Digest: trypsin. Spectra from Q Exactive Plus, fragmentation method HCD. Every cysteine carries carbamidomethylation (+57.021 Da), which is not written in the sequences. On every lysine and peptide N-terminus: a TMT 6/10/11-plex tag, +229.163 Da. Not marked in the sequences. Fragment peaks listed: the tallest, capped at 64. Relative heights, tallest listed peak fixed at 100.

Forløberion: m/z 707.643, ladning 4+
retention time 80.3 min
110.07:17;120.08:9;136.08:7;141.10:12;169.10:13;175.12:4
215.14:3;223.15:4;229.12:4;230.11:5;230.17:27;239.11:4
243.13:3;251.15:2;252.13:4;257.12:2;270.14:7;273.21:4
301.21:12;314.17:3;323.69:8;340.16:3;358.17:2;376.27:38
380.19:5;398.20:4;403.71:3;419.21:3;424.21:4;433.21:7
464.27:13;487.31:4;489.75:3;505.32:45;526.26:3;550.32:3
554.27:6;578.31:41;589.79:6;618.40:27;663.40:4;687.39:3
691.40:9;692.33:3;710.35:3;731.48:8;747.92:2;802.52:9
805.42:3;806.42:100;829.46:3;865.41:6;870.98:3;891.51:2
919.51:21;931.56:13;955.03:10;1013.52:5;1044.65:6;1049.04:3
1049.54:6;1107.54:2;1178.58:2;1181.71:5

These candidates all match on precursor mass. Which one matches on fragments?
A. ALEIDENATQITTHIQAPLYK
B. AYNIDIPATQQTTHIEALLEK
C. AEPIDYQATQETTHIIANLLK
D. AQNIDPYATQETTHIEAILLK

The answer is B, AYNIDIPATQQTTHIEALLEK. b and y ions with a match: 3 for A, 18 for B, 3 for C and 2 for D.

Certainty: 99%
Annotated peaks: 376.27 is y(1); 505.32 is y(2); 618.40 is y(3); 731.48 is y(4); 802.52 is y(5); 931.56 is y(6); 1044.65 is y(7); 1181.71 is y(8); 870.98 is y(13) 2+; 955.03 is y(15) 2+; 301.21 is b(1); 464.27 is b(2); 578.31 is b(3); 691.40 is b(4); 806.42 is b(5); 919.51 is b(6); 1013.52 is b(16) 2+; 1049.04 is b(17) 2+; 487.31 is y(2)-H2O; 747.92 is y(11)-NH3 2+; 273.21 is a(1); 550.32 is a(3); 663.40 is a(4); 891.51 is a(6); 141.10 is internal PA-CO; 169.10 is internal PA; 215.14 is internal IE-CO; 223.15 is internal HI-CO; 229.12 is internal ID; 230.11 is internal TQ; 239.11 is internal TH; 243.13 is internal IE; 251.15 is internal HI; 252.13 is internal PAT-H2O; 257.12 is internal QQ; 270.14 is internal PAT; 314.17 is internal IEA; 340.16 is internal TTH; 358.17 is internal TQQ; 380.19 is internal HIE; 398.20 is internal PATQ; 526.26 is internal PATQQ; 110.07 is imm. H; 136.08 is imm. Y; 230.17 is intact tag; 1049.54 is b(17) 2+ 13C